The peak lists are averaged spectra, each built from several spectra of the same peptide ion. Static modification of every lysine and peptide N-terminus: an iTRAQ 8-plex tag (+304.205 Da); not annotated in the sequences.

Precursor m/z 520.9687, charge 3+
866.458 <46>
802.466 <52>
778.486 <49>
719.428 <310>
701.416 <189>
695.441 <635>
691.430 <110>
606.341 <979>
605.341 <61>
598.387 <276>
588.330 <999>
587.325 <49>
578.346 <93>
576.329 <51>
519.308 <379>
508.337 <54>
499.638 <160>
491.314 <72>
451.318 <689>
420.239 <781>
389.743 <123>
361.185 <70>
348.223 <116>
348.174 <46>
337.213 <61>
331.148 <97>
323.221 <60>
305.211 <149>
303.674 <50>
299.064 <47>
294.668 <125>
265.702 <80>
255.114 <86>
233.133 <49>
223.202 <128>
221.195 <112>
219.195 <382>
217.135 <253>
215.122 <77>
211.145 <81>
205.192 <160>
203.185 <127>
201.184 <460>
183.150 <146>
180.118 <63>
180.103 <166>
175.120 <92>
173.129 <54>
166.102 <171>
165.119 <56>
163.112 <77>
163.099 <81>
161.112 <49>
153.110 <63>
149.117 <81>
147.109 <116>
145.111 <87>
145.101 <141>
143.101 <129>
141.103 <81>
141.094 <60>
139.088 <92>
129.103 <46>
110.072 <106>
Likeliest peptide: DVSIM[+15.9949]PFK
Probability correct: 99%
Calculated monoisotopic mass: 1559.8843 Da
Explained intensity: 56%
Bonds covered: 7 of 7
Organism: Escherichia coli
Residues whose order the peaks leave open: none
Assigned peaks:
b3-H2O	588.330
b3	606.341
b1	420.239
y1	451.318
y3	695.441
b2	519.308
b4	719.428
y2	598.387
b4-H2O	701.416
parent-CH4SO+++	499.638
intact tag	305.211
y3++	348.223
a4	691.430
a3	578.346
a2	491.314
b5-CH4SO	802.466
y4-CH4SO	778.486
b5	866.458

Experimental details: This one is from Escherichia coli. The technique used to fragment the peptides was HCD.